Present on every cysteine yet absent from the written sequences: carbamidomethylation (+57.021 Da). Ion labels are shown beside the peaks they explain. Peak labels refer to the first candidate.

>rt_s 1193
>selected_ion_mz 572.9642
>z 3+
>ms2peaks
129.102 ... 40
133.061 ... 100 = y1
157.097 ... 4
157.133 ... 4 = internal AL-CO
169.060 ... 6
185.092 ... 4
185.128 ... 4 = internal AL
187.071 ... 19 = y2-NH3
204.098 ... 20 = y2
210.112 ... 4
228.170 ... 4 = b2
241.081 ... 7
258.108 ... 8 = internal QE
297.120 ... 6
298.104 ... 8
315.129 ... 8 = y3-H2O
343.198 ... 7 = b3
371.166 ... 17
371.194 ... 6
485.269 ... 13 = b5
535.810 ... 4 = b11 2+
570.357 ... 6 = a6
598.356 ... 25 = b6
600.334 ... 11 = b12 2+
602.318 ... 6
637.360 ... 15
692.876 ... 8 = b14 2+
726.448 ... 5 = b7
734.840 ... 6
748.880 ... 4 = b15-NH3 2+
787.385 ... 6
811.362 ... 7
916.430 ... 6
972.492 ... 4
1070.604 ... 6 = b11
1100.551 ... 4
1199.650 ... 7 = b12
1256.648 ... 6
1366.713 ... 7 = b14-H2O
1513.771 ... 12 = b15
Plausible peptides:
1. KVDAALKGSSLEGQEAN (0.99)
Modified residues: none
Elemental formula: C71H121N21O28
Explained intensity: 64%
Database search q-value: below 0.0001
Source protein: Ribitol kinase (SMACR_02408, A0A8S8ZFG8)
Observed mass: 1715.871 Da

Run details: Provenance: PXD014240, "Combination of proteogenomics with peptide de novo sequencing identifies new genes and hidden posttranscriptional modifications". Sample origin: Sordaria macrospora. Conditions of this sample: strain: R19027 (wild type); genotype: wild type; genome: PRJNA391581; material: mycelium; time: 7 days; medium: BMM liquid medium; method: trypsin digestion, pH 8. The sample was digested using trypsin.